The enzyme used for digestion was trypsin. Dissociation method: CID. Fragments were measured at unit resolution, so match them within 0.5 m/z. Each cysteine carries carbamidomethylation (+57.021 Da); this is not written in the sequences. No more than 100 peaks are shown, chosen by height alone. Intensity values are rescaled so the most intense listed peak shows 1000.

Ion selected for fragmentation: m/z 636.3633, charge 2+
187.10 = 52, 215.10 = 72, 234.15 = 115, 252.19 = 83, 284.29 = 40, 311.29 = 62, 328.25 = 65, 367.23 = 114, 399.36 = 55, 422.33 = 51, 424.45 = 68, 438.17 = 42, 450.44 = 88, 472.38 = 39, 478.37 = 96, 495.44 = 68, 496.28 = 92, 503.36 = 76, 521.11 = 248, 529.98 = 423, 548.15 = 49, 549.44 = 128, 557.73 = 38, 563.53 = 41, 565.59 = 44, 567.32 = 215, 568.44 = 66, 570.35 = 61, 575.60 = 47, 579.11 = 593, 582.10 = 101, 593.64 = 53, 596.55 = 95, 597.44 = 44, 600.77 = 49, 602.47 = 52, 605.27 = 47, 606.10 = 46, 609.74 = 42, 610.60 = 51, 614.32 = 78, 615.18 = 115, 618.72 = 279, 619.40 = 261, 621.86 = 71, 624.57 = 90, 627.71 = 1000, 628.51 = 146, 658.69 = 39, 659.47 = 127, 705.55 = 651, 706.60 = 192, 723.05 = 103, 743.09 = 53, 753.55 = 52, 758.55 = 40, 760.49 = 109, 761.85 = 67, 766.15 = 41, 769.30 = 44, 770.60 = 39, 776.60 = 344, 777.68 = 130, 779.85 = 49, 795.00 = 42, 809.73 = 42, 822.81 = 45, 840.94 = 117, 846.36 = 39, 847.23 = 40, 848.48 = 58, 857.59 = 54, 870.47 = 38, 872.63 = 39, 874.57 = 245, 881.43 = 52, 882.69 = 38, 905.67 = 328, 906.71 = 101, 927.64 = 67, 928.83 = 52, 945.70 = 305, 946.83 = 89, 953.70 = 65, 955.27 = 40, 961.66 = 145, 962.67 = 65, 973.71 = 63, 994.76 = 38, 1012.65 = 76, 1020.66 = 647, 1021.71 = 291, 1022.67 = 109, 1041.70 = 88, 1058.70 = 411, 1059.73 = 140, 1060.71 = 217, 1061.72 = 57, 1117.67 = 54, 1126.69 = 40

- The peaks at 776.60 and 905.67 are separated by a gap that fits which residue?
  They sit 129.07 apart, and that matches glutamate (E) (residue mass 129.04).

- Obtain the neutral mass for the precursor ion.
  1270.712 Da, found by subtracting 1.00728 from the m/z and multiplying the difference by 2.

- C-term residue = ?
  Lysine, K.

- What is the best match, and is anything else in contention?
  DK[+8.0142]DEAPIALVGK[+8.0142] - almost certain

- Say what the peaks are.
  b2-H2O+ 234.15, b2+ 252.19, y3+ 311.29, b3+ 367.23, y4+ 424.45, y5-NH3+ or b4-H2O+ 478.37, y5+ 495.44, b4+ 496.28, b5-H2O+ 549.44, b5+ 567.32, b5+ iso1 568.44, y11++ 579.11, parent-H2O++ 627.71, y7+ 705.55, y7+ iso1 706.60, y8-H2O+ 758.55, b7-NH3+ 760.49, y8+ 776.60, y8+ iso1 777.68, b8+ 848.48, y9+ 905.67, y9+ iso1 906.71, b9+ 961.66, b9+ iso1 962.67, y10+ 1020.66, y10+ iso1 1021.71, b10+ 1060.71, b10+ iso1 1061.72, b11+ 1117.67

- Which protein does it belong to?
  Probable cytosol aminopeptidase (ampA, A0A0H3K700), residues 248 to 259.

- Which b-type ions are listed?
  b2, b3, b4, b5, b8, b9, b10 and b11.

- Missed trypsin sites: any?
  It has none.